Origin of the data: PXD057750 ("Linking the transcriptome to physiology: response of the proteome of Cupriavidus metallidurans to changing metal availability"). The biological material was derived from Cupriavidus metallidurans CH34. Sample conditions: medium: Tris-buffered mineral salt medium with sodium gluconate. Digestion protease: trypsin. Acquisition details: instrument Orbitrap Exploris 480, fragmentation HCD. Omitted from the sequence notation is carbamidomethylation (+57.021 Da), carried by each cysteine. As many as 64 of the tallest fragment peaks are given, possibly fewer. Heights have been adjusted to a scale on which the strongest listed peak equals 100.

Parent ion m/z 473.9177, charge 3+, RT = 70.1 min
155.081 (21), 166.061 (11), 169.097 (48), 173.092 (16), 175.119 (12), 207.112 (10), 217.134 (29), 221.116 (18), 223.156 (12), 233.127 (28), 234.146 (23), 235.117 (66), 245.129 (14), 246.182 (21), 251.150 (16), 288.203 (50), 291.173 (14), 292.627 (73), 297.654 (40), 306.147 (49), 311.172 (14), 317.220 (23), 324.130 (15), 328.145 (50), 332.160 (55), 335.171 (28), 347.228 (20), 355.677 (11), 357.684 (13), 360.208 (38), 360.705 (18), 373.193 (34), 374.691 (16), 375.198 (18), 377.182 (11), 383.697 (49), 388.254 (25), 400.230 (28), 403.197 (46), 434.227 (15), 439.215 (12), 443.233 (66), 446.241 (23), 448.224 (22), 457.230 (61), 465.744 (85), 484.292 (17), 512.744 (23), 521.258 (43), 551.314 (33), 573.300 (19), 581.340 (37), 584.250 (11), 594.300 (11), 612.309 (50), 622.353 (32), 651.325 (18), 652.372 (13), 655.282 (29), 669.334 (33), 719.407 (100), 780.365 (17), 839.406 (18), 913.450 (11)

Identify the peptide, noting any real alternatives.
PYAHDALAPHISK (prob. 0.99)

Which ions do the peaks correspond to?
233.127 a2
234.146 y2
235.117 b4++
291.173 y5++
292.627 b5++
324.130 internal AHD
328.145 b6++
332.160 b3
347.228 y3
484.292 y4
581.340 y5
584.250 b5
652.372 y6
655.282 b6
839.406 b8

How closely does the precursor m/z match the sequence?
Against the calculated m/z of 473.9175, the error is +0.4 ppm.

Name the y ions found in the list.
y2, y3, y4, y5 and y6.